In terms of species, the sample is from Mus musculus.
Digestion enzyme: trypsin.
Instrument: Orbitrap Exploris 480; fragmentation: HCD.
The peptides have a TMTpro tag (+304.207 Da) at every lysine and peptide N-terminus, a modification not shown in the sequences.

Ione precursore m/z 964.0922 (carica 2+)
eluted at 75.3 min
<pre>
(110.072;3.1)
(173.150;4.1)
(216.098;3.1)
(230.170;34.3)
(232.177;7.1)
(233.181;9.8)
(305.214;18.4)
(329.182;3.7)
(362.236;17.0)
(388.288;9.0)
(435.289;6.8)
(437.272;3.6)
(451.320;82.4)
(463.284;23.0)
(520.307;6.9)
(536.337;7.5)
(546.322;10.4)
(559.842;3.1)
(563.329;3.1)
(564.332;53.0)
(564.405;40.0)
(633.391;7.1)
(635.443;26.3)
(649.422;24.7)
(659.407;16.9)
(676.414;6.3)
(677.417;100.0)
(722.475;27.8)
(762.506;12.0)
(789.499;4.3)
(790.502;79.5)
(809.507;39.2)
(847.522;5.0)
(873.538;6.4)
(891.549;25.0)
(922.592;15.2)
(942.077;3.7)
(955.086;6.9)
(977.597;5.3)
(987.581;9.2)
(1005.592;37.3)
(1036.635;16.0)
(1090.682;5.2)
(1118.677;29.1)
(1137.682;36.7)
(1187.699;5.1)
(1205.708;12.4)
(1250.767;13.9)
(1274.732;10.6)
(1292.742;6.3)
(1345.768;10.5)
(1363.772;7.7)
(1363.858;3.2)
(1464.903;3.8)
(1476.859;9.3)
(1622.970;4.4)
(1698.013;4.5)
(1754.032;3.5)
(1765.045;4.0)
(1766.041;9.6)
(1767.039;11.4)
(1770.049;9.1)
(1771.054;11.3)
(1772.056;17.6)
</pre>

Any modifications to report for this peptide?
No, none.

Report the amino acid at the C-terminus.
K = lysine.

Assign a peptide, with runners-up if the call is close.
1. GTTLITNLSSALK 99%

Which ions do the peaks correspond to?
* 216.098 = internal TN
* 305.214 = intact tag
* 329.182 = internal ITN
* 362.236 = b1
* 435.289 = a2
* 451.320 = y1
* 463.284 = b2
* 536.337 = a3
* 546.322 = b3-H2O
* 564.332 = b3
* 564.405 = y2
* 635.443 = y3
* 649.422 = a4
* 659.407 = b4-H2O
* 677.417 = b4
* 722.475 = y4
* 762.506 = a5
* 790.502 = b5
* 809.507 = y5
* 873.538 = b6-H2O
* 891.549 = b6
* 922.592 = y6
* 955.086 = p-H2O++
* 977.597 = a7
* 987.581 = b7-H2O
* 1005.592 = b7
* 1036.635 = y7
* 1090.682 = a8
* 1118.677 = b8
* 1137.682 = y8
* 1187.699 = b9-H2O
* 1205.708 = b9
* 1250.767 = y9
* 1274.732 = b10-H2O
* 1292.742 = b10
* 1345.768 = b11-H2O
* 1363.772 = b11
* 1363.858 = y10
* 1464.903 = y11
* 1476.859 = b12

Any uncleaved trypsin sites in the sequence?
Zero missed sites.